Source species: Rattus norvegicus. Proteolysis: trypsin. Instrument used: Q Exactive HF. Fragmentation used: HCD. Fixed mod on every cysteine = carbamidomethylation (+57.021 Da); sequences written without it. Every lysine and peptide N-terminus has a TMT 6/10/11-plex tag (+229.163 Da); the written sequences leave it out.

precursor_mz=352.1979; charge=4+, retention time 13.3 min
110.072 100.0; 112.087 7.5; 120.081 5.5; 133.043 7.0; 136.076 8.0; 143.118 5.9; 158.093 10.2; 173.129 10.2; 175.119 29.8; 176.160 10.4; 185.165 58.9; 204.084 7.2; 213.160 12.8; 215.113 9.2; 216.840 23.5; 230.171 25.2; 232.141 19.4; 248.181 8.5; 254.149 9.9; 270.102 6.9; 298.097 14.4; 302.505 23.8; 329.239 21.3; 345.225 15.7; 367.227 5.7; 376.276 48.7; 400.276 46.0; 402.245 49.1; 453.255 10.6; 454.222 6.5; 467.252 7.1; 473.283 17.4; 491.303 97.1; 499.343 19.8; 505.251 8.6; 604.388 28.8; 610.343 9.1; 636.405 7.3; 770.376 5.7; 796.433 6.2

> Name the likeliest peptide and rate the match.
VAVHCHAGLGR (0.99)

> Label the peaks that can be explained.
mz,ion
110.072,imm(H)
112.087,imm(R-NH3)
133.043,imm(C(cam))
158.093,y1-NH3
175.119,y1
215.113,y2-NH3
230.171,cleaved tag
232.141,y2
270.102,int HC-CO
298.097,int HC
329.239,b1
345.225,y3
400.276,b2
402.245,y4
454.222,y8 2+
467.252,b6 2+
473.283,y5
499.343,b3
610.343,y6
636.405,b4
770.376,y7
796.433,b5

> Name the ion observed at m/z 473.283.
m/z 473.283 is y5: the last 5 residues (AGLGR), charge 1+.

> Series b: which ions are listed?
b1, b2, b3, b4, b5 and b6.

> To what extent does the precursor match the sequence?
+1.0 ppm, based on a calculated m/z of 352.1976.

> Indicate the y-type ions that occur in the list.
y1, y2, y3, y4, y5, y6, y7 and y8.